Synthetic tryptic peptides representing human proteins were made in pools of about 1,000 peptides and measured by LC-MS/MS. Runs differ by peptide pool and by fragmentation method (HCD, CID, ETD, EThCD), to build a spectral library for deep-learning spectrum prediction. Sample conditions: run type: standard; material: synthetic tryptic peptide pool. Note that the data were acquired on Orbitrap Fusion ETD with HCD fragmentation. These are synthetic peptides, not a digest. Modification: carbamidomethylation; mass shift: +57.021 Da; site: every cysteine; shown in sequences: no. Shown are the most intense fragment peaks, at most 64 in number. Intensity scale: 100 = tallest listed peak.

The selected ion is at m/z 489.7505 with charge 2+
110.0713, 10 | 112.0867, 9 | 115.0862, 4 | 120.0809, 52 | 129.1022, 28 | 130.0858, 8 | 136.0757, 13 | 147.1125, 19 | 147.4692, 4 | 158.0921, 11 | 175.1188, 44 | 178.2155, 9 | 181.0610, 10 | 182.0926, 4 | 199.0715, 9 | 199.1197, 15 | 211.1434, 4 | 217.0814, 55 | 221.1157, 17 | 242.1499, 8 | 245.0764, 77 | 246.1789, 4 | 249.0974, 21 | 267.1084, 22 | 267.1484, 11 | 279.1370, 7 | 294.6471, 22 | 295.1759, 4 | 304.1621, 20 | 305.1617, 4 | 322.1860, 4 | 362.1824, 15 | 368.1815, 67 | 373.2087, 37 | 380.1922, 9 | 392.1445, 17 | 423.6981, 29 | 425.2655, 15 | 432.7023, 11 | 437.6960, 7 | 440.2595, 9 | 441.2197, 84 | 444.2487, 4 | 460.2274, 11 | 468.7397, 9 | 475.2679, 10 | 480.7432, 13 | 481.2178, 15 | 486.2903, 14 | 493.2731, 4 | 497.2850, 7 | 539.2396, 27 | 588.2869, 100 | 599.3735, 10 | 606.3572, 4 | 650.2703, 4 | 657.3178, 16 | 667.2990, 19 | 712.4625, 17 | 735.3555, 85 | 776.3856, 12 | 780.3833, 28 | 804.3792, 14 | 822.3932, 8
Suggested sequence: (ac)-RLQGCFR, probability 0.80
Observed mass: 977.486 Da
Peak identities: y1+ (175.1188) | y2+ (322.1860) | y4+ (539.2396) | y5+ (667.2990) | y6+ (780.3833) | b1+ (199.1197) | b3+ (440.2595) | b4+ (497.2850) | b5+ (657.3178) | b6+ (804.3792) | y1-NH3+ (158.0921) | y2-NH3+ (305.1617) | y5-NH3+ (650.2703) | b2-NH3+ (295.1759) | a6+ (776.3856) | p-H2O++ (480.7432) | R-NH3 immonium (112.0867) | F immonium (120.0809)